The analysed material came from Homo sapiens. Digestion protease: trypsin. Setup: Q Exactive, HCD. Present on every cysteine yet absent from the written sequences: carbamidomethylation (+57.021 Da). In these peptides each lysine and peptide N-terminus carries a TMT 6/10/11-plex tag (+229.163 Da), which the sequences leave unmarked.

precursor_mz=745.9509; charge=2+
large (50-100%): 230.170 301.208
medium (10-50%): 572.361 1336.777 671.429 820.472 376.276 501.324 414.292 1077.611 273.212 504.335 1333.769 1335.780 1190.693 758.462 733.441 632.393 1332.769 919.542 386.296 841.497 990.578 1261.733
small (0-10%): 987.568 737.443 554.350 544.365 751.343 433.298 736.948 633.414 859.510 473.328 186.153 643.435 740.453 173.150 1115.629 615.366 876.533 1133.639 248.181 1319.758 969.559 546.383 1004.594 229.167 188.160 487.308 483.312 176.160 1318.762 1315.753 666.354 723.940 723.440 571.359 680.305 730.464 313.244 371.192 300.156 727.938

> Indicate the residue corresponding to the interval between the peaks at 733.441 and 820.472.
Difference 87.031, in line with serine (S) (residue mass 87.032).

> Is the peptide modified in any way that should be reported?
No, there is none to report.

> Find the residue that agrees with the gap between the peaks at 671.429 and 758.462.
The match is serine (S): gap 87.033, residue mass 87.032.

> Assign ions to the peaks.
y(1)+ +K 376.276, y(2)+ +Q 504.335, y(3)+ +Q 632.393, y(4)+ +T 733.441, y(5)+ +S 820.472, y(6)+ +V 919.542, y(7)+ +A 990.578, y(8)+ +S 1077.611, y(9)+ +L 1190.693, b(1)+ +A 301.208, b(2)+ +L 414.292, b(3)+ +S 501.324, b(4)+ +A 572.361, b(5)+ +V 671.429, b(6)+ +S 758.462, b(7)+ +T 859.510, b(8)+ +Q 987.568, b(9)+ +Q 1115.629, y(2)-NH3+ 487.308, y(3)-NH3+ 615.366, b(3)-H2O+ 483.312, b(4)-H2O+ 554.350, b(6)-H2O+ 740.453, b(7)-H2O+ 841.497, b(8)-H2O+ 969.559, a(1)+ 273.212, a(2)+ 386.296, a(3)+ 473.328, a(4)+ 544.365, a(5)+ 643.435, a(6)+ 730.464, prec-H2O++ 736.948, prec-NH3++ 737.443, intact tag 230.170

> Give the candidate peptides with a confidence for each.
ALSAVSTQQK
Chance of being right: 0.99

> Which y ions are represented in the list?
y1, y2, y3, y4, y5, y6, y7, y8 and y9.

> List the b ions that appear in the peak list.
b1, b2, b3, b4, b5, b6, b7, b8 and b9.